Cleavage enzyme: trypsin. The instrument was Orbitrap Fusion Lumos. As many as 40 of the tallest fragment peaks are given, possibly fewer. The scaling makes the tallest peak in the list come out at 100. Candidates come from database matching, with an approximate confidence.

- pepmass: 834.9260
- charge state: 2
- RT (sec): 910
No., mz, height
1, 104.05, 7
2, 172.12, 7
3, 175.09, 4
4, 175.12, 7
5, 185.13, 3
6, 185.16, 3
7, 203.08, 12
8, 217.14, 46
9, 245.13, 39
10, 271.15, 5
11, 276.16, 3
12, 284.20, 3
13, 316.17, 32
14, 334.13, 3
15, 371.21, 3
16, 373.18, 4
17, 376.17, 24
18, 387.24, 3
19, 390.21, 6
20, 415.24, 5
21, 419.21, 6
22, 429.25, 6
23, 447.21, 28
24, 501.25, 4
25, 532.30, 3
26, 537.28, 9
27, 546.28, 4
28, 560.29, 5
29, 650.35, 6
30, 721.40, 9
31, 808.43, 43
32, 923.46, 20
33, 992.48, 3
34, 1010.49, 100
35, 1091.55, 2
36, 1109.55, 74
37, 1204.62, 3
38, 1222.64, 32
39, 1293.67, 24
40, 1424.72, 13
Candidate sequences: {"MIMALVSDSALFNTR": "tentative, 60%", "MLMALVSDSALFNTR": "speculative, 35%"}
The sequence fits with Ile and with Leu.
Precursor neutral mass: 1667.837 Da
Fragment annotation, taking the likeliest candidate:
  175.12 y1
  276.16 y2
  390.21 y3
  537.28 y4
  721.40 y6
  808.43 y7
  923.46 y8
  1010.49 y9
  1109.55 y10
  1222.64 y11
  1293.67 y12
  1424.72 y13
  245.13 b2
  376.17 b3
  447.21 b4
  560.29 b5
  373.18 y3-NH3
  992.48 y9-H2O
  1091.55 y10-H2O
  546.28 y10-H2O^2
  1204.62 y11-H2O
  217.14 a2
  419.21 a4
  532.30 a5
  175.09 int(MA-CO)
  185.13 int(AL)
  203.08 int(MA)
  284.20 int(ALV)
  316.17 int(IMA)
  415.24 int(MALV)
  429.25 int(IMAL)
  104.05 imm. M